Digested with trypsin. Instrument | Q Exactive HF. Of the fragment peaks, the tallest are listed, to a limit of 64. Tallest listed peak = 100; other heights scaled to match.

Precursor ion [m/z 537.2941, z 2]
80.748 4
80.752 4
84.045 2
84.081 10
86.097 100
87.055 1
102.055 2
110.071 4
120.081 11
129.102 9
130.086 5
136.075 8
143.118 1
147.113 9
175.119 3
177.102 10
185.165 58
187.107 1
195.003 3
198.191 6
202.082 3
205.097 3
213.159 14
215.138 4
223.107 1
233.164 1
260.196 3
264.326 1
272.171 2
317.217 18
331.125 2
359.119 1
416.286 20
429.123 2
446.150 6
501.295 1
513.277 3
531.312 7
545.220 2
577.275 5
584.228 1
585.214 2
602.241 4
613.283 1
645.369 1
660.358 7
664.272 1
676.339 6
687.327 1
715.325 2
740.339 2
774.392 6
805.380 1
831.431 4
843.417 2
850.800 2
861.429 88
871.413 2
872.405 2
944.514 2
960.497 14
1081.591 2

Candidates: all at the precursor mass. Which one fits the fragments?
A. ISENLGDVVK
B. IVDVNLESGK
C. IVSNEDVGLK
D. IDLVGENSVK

C

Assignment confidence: confident, 99%
Peak labels:
| m/z | ion |
|---|---|
| 84.045 | immonium E-H2O |
| 84.081 | immonium K-NH3 |
| 86.097 | immonium L/I |
| 87.055 | immonium N |
| 102.055 | immonium E |
| 129.102 | y1-H2O |
| 130.086 | y1-NH3 |
| 147.113 | y1 |
| 185.165 | a2 |
| 187.107 | int(VS) |
| 202.082 | int(SN) |
| 213.159 | b2 |
| 260.196 | y2 |
| 317.217 | y3 |
| 331.125 | int(SNE) |
| 359.119 | int(NED) |
| 416.286 | y4 |
| 446.150 | int(SNED) |
| 531.312 | y5 |
| 660.358 | y6 |
| 740.339 | b7-NH3 |
| 774.392 | y7 |
| 843.417 | y8-H2O |
| 861.429 | y8 |
| 960.497 | y9 |